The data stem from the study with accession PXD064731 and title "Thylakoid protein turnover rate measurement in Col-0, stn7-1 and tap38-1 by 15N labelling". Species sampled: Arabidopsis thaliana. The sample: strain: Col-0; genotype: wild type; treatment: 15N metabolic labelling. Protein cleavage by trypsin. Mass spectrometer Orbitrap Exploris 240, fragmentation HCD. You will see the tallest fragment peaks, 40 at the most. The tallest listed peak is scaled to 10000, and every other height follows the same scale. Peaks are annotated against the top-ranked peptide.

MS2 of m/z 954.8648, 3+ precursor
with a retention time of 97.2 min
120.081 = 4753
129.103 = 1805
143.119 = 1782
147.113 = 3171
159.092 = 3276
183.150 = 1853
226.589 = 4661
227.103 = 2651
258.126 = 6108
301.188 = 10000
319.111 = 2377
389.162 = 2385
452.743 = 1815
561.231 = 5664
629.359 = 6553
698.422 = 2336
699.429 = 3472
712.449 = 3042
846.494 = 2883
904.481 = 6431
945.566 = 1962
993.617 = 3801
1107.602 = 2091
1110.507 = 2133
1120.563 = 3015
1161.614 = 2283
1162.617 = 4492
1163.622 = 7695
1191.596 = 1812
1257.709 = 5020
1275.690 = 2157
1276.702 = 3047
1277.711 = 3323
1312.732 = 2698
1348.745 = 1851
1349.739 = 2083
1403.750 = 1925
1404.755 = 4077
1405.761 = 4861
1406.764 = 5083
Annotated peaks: y1 +K (147.11), y11 (1257.71), y11++ (629.36), b7 (712.45), b10 +PIA (993.62), b13 +PEE (1348.75), y1-H2O (129.10), a2 (183.15), imm(F) (120.08), b13 isotope (1349.74)
Peptide: LPLPPPPPIAPEEQEPPIVTLDDLFK
Certainty: tentative, 60%
Alternatives: another sequence or form (tentative, 40%)